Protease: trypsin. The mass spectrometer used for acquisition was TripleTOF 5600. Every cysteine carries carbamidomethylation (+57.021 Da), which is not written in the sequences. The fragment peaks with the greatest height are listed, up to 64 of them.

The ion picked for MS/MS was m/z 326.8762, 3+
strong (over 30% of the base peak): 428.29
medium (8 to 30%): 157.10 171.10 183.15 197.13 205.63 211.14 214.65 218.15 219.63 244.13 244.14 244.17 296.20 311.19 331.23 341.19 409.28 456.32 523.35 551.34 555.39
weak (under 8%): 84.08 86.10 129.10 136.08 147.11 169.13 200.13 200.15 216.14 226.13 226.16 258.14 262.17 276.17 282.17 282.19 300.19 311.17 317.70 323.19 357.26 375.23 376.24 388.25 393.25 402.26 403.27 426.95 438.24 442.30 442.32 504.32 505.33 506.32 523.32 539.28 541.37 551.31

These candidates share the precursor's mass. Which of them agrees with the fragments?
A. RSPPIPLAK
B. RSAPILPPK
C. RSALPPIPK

The answer is RSPPIPLAK, option A. The number of matched b and y ions is 13 for A, 3 for B and 4 for C.

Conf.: confident
Peak annotations:
y1: 147.11
y2: 218.15
y3: 331.23
y4: 428.29
y4++: 214.65
y5: 541.37
b2: 244.14
b3: 341.19
b3++: 171.10
b4: 438.24
b4++: 219.63
b5: 551.34
b5++: 276.17
y1-H2O: 129.10
b2-H2O: 226.13
b3-H2O: 323.19
a2: 216.14
PI-CO internal: 183.15
PI internal: 211.14
immonium K-NH3: 84.08
immonium L/I: 86.10